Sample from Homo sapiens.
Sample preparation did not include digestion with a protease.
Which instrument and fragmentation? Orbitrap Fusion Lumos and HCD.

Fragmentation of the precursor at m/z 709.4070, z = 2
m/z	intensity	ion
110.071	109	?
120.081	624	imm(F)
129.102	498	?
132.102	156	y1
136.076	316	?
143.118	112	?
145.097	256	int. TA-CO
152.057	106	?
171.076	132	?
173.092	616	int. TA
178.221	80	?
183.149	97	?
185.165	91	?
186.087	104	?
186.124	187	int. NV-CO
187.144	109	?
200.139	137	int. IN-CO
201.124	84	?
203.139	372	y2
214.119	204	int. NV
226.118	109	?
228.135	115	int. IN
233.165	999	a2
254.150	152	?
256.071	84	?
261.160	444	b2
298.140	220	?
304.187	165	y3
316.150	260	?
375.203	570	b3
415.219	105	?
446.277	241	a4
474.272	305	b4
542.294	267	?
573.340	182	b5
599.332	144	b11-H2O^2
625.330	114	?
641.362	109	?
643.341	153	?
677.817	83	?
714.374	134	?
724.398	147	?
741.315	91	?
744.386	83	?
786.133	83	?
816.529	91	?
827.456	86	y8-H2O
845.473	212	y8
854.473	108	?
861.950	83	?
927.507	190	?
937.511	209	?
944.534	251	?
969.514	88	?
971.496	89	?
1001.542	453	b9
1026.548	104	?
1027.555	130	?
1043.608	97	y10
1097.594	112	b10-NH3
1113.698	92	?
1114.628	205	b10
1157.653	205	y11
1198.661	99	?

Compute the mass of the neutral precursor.
Subtract 1.00728 from the m/z and multiply the result by 2: 1416.799 Da.

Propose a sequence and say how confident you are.
FINVVKNEGITAL
Confidence: 99%

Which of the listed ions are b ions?
b2, b3, b4, b5, b9 and b10.

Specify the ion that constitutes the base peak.
The signal at m/z 233.165 corresponds to a2, namely the first 2 residues (FI), charge 1+, minus CO.